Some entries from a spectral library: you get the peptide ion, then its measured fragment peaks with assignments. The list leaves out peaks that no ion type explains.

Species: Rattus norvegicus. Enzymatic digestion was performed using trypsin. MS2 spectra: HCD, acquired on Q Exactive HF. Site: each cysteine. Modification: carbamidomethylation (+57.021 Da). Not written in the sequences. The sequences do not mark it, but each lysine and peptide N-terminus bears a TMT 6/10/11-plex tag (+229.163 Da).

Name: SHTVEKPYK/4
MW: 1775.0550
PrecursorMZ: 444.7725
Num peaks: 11
110.072 19 H immonium
136.076 17 Y immonium
230.171 40 whole tag
278.158 8 b_3(2+)
376.276 100 y_1
440.272 12 precursor-18(4+)
454.260 11 b_2
497.327 10 y_4(2+)
539.337 8 y_2
561.848 18 y_5(2+)
636.392 33 y_3
Certainty: 98%

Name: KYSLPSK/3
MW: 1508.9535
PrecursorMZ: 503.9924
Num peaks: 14
136.076 12 Y immonium
230.170 69 whole tag
280.684 15 y_3(2+)
294.219 11 b_1(2+)
375.750 11 b_2(2+)
376.276 47 y_1
419.266 57 b_3(2+)
463.311 23 y_2
475.809 38 b_4(2+)
560.361 100 y_3
673.444 10 y_4
837.524 8 b_3
922.613 8 a_4
950.611 12 b_4
Certainty: 99%

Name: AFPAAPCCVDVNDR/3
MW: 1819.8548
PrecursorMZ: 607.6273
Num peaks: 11
120.081 40 F immonium
175.119 46 y_1
230.171 100 whole tag
448.275 33 b_2
503.258 19 y_4
616.367 54 b_4
659.411 17 a_5
687.406 43 b_5
717.356 15 y_6
877.387 30 y_7
1037.417 16 y_8
Certainty: 99%